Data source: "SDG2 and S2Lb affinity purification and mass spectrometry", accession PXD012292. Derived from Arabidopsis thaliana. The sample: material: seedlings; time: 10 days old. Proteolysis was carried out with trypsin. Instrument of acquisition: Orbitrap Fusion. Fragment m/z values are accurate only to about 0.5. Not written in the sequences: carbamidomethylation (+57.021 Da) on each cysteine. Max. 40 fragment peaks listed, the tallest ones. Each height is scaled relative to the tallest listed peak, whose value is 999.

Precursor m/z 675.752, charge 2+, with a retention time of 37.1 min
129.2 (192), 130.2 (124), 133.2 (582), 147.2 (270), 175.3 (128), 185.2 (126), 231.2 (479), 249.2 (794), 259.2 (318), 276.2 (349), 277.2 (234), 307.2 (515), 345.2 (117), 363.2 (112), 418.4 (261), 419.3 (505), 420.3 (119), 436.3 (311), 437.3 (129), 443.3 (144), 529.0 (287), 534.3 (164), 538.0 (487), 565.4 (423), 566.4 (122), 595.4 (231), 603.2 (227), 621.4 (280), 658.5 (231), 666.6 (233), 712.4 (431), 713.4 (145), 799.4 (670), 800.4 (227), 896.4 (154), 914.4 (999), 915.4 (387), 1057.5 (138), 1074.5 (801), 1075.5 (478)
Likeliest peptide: EFCDSFEECK
ID confidence: secure
Not ruled out: nothing close
Modified residues: only the fixed ones
Calculated mass: 1349.4904 Da
Explained intensity: 68%
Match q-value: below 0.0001
Measured neutral mass: 1349.489 Da
Order not fixed by the main ion series: E1-F2
What each peak is:
* 147.2 = y1 +K
* 307.2 = y2 +C
* 436.3 = y3 +E
* 565.4 = y4 +E
* 712.4 = y5 +F
* 799.4 = y6 +S
* 914.4 = y7 +D
* 1074.5 = y8 +C
* 538.0 = y8 2+
* 277.2 = b2 +EF
* 129.2 = y1-H2O
* 418.4 = y3-H2O
* 896.4 = y7-H2O
* 1057.5 = y8-NH3
* 259.2 = b2-H2O
* 419.3 = b3-H2O
* 534.3 = b4-H2O
* 249.2 = a2
* 420.3 = b3-H2O isotope
* 566.4 = y4 isotope
* 713.4 = y5 isotope
* 800.4 = y6 isotope
* 1075.5 = y8 isotope